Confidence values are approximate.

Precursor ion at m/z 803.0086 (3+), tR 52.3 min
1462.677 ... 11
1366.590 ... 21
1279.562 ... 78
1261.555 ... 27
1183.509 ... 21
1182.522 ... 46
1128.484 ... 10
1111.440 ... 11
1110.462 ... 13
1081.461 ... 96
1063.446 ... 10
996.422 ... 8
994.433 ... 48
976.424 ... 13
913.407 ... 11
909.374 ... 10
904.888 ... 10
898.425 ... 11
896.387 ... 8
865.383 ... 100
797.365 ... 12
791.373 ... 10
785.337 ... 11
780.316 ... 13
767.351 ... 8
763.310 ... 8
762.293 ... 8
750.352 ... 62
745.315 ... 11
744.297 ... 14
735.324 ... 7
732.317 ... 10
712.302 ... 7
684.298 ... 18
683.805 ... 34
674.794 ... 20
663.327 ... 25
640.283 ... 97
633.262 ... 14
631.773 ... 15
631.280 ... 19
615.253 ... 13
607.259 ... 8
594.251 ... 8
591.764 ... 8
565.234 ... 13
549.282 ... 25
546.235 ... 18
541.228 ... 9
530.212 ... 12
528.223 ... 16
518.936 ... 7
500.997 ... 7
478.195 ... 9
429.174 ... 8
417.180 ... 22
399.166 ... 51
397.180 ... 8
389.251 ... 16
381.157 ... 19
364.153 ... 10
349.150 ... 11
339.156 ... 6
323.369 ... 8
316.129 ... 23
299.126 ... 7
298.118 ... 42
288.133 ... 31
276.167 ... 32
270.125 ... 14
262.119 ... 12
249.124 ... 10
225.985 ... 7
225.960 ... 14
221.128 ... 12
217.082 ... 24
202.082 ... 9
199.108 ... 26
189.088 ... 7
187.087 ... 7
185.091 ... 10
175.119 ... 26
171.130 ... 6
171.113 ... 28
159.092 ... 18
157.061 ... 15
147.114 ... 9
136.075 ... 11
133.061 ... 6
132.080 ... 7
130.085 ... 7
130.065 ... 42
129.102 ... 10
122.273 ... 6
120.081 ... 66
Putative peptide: EWTFSEFNSPTSEDSNC[Carbamidomethyl]LTR
Match confidence: 0.99
Modified residues: carbamidomethylation on C17; Share of listed intensity explained: 73%; Bond coverage: 15 of 19; Observed mass: 2406.004 Da; Cleavage: one end was not made by the enzyme; Order not shown by the fragments: E1-W2, F4-E6, F7-N8
Labelled peaks: 865.383 = y7, 640.283 = y11++, 1081.461 = y9, 1279.562 = y11, 120.081 = imm. F, 750.352 = y6, 399.166 = b3-H2O, 994.433 = y8, 1182.522 = y10, 298.118 = b2-H2O, 683.805 = y12++, 276.167 = y2, 288.133 = a2, 171.113 = int. PT-CO, 1261.555 = y11-H2O, 199.108 = int. PT, 175.119 = y1, 663.327 = y5, 549.282 = y4, 217.082 = int. SE, 316.129 = b2, 417.180 = b3, 1366.590 = y12, 674.794 = y12-H2O++, 631.280 = y11-H2O++, 159.092 = imm. W, 546.235 = b4-H2O, 389.251 = y3, 631.773 = y11-NH3++, 633.262 = b5-H2O, 976.424 = y8-H2O, 780.316 = b6, 1110.462 = b9-H2O, 221.128 = int. TF-CO, 262.119 = int. FN, 530.212 = int. PTSED, 1111.440 = b9-NH3, 349.150 = int. FNS, 364.153 = int. FSE, 909.374 = b7-H2O, 732.317 = y13-NH3++, 249.124 = int. TF, 185.091 = int. SP, 1063.446 = y9-H2O, 478.195 = int. SEFN, 202.082 = int. NS, 541.228 = y9++, 591.764 = y10++, 189.088 = int. TS

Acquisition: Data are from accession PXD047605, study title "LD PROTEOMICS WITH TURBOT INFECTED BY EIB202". The sample material stems from Scophthalmus maximus. Conditions of this sample: material: liver lipid droplets; time: 48 hours post-injection; treatment: PBS injection (control). Enzyme used for proteolysis: trypsin. Data were collected with HCD fragmentation on Q Exactive HF.